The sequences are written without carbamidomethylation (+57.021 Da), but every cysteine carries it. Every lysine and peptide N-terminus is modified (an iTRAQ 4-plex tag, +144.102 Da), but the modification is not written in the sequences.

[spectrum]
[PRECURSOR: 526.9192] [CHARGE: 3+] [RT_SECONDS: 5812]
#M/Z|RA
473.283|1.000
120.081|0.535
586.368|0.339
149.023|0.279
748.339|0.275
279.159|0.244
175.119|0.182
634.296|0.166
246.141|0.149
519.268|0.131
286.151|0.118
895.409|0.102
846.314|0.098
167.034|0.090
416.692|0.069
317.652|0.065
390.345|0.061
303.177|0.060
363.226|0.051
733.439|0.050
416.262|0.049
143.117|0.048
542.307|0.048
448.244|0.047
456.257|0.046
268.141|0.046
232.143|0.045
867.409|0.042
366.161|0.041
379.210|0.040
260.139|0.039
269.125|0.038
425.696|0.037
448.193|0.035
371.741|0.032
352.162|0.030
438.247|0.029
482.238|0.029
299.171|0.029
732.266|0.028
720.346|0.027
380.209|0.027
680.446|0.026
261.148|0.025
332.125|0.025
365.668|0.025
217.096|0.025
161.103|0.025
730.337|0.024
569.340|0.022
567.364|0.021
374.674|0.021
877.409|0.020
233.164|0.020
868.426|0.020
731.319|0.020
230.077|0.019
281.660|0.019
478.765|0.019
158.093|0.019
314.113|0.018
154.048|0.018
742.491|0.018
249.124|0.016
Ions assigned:
175.119 → y1
303.177 → y2
416.262 → y3
473.283 → y4
586.368 → y5
733.439 → y6
232.143 → b1
379.210 → b2
732.266 → b5
846.314 → b6
158.093 → y1-NH3
286.151 → y2-NH3
456.257 → y4-NH3
569.340 → y5-NH3
519.268 → b4-H3PO4
634.296 → b5-H3PO4
748.339 → b6-H3PO4
895.409 → b7-H3PO4
230.077 → int DN
299.171 → int GIQ
120.081 → imm F
Matches:
- SFS[Phospho]ADNFIGIQR (very strong, 99%)
Mods: phosphorylation on S3
Molecular formula: C64[13C]3H104N18[15N]O23P
Monoisotopic mass: 1577.7361 Da
Mass error: -0.2 ppm
Share of listed intensity explained: 63%
Protein match: Cyclin-Y-like protein 1 (CCNYL1, Q8N7R7)
Location: 342-353
Protein's organism: Homo sapiens
Order not fixed by the main ion series: S3-D5

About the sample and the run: The origin of the sample is Homo sapiens. Quantitative phosphoproteomics comparing a metastatic clone of the colorectal cancer cell line HCT116 with its non-metastatic parent clone. The sample: strain: HCT116; material: cells; extract: IMAC phosphopeptide enrichment; itraq mix: metastatic clone (116, 117) and non-metastatic parent clone (114, 115). Proteolysis was carried out with trypsin. For these measurements the instrument was LTQ Orbitrap Velos.